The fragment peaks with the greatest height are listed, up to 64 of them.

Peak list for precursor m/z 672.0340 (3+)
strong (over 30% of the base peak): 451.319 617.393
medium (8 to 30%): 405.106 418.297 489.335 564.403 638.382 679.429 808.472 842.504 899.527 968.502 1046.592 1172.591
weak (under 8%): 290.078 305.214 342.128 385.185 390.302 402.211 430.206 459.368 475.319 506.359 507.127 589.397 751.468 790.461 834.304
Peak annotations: [(451.319, "y1"), (564.403, "y2"), (679.429, "y3"), (808.472, "y4"), (968.502, "y5"), (1172.591, "y7"), (418.297, "b1"), (489.335, "b2"), (617.393, "b3"), (842.504, "b5"), (899.527, "b6"), (1046.592, "b7"), (790.461, "y4-18"), (390.302, "a1"), (589.397, "a3"), (290.078, "int. C[Carbamidomethyl]E"), (405.106, "int. C[Carbamidomethyl]ED"), (430.206, "int. PQGF"), (305.214, "whole tag")]
ID: [TMTpro]-LAQPQGFC[Carbamidomethyl]EDIK[TMTpro]
Certainty: 99%
Runners-up: none
Molecular formula: C77[13C]14H146N18[15N]4O26S; Calculated mass: 2013.0850 Da; Backbone bonds with an ion: 10 of 11; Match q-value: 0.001; Protein: Junctional cadherin 5-associated protein (JCAD, Q9P266); Residues: 436-447

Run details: The analysed material came from Homo sapiens. Urea lysis, reduction/alkylation, Lys-C digestion, TMTpro 16-plex labelling, pooling, high-pH reversed-phase fractionation into 24 concatenated fractions; nanoLC C18 120-min gradient, Q Exactive HF-X, top-20 DDA. Conditions of this sample: run type: fraction series; extract: whole proteome (no phospho-enrichment); tmt channels: vehicle (DMSO) or ALK inhibitor (AL1), monoculture or coculture with fibroblasts, 4 replicates each; fraction: 14.